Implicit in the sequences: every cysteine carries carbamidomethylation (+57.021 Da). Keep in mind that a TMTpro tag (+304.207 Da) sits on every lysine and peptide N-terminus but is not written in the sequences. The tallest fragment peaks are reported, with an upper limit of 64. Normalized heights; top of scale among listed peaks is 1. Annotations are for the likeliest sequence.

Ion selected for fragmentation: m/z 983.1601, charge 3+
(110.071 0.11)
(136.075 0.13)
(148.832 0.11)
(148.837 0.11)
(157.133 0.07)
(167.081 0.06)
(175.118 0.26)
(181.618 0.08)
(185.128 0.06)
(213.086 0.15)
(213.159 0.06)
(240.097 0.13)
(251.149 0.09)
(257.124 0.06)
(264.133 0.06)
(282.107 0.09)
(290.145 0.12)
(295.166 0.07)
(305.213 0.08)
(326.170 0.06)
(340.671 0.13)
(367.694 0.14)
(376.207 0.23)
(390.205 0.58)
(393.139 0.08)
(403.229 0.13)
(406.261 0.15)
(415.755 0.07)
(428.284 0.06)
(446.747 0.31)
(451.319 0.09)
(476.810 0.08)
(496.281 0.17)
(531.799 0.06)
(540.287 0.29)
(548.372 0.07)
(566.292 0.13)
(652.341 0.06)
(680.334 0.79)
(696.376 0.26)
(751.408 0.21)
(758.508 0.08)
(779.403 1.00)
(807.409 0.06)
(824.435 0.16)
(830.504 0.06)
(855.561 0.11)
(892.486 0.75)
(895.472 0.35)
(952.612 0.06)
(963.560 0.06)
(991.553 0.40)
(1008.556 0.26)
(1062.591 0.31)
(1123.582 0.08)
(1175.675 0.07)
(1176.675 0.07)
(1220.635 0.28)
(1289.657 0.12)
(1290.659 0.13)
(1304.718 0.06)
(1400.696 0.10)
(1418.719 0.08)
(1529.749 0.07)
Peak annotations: 175.118 -> y1 +R; 290.145 -> y2 +D; 403.229 -> y3 +L; 540.287 -> y4 +H; 696.376 -> y6 +GV; 824.435 -> y7 +Q; 895.472 -> y8 +A; 1008.556 -> y9 +I; 1123.582 -> y10 +D; 1220.635 -> y11 +P; 406.261 -> b1 +T; 566.292 -> b2 +C; 680.334 -> b3 +N; 779.403 -> b4 +V; 892.486 -> b5 +L; 991.553 -> b6 +V; 1062.591 -> b7 +A; 1175.675 -> b8 +L; 1304.718 -> b9 +E; 807.409 -> y7-NH3; 1289.657 -> y12-H3PO4; 652.341 -> a3; 751.408 -> a4; 963.560 -> a6; 157.133 -> internal AL-CO; 185.128 -> internal AL; 213.086 -> internal PD; 213.159 -> internal VL; 251.149 -> internal HL; 257.124 -> internal QQ; 326.170 -> internal PDI; 110.071 -> immonium H; 305.213 -> whole tag; 1176.675 -> b8 iso1; 1290.659 -> y12-H3PO4 iso1
Match: TCNVLVALEQQS(ph)PDIAQGVHLDR
Assignment confidence: very strong
Modifications: phosphorylation on S12
Elemental formula: C116[13C]7H205N34[15N]2O43PS
Precursor error: -0.4 ppm
Intensity explained: 68%
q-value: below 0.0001

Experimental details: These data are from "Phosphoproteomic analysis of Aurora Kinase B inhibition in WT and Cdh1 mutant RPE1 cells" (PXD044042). Sample source (organism): Homo sapiens. Sample details: strain: RPE1; material: cells; tmt mix: wild type and Cdh1 mutant, barasertib and untreated. Proteins were cut into peptides with trypsin. The instrument was Orbitrap Eclipse, and the fragmentation method was HCD.